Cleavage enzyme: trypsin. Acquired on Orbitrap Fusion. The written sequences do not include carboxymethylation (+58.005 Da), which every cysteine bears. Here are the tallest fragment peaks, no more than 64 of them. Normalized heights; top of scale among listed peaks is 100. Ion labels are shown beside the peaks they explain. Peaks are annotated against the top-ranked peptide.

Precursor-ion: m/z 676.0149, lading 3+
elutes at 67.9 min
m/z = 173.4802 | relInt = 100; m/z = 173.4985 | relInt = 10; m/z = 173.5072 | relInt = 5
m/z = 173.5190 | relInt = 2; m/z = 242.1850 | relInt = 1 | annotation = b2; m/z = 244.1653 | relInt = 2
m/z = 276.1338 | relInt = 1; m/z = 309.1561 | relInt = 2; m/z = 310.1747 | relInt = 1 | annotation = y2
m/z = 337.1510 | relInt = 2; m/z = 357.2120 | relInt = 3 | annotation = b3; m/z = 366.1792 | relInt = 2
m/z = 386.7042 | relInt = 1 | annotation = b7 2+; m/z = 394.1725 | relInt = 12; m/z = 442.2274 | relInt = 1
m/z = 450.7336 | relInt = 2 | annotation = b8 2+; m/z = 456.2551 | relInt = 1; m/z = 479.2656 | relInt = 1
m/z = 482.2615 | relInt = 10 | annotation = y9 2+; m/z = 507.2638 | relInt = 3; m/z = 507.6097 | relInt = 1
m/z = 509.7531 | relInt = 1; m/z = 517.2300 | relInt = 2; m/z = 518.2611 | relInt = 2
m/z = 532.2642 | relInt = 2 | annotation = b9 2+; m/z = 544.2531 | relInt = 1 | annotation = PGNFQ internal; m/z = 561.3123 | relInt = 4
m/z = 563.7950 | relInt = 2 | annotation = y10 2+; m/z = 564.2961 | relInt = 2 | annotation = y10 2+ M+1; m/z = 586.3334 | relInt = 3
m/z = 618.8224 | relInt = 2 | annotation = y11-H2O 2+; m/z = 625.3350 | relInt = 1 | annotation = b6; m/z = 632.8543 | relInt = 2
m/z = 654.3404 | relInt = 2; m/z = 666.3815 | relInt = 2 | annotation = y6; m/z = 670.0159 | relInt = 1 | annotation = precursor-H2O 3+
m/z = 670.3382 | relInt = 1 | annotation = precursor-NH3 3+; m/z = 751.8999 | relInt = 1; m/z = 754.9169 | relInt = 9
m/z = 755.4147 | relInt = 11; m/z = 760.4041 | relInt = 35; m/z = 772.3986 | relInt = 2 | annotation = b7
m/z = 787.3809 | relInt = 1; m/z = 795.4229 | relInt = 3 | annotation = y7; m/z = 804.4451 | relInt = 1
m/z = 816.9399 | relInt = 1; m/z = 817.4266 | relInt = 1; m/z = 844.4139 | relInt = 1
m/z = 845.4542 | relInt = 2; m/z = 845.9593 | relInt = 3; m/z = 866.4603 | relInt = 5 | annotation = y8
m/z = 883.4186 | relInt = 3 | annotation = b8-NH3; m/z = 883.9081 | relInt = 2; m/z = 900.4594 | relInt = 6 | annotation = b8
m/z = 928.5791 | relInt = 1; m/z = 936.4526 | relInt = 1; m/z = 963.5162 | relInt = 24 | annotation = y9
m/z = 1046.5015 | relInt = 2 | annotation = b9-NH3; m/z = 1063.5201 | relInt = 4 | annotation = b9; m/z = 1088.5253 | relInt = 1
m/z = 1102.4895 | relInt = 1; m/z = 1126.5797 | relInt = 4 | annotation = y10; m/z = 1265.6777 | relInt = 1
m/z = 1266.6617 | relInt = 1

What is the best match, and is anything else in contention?
LKDPGNFQYPAETALAYK
Est. probability: 99%
Other contenders: nothing close

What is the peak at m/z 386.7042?
For m/z 386.7042, the assignment is b7 2+: the first 7 residues (LKDPGNF), charge 2+.

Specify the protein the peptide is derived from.
NAD(P)H dehydrogenase [quinone] 1 (NQO1, A0A8D1K4J0), residues 63 to 80; the same sequence is also encoded elsewhere (other genes: 4).

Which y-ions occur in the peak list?
y2, y6, y7, y8, y9 and y10.

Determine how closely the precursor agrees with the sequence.
That is an error of +1.0 ppm, since the calculated m/z is 676.0142.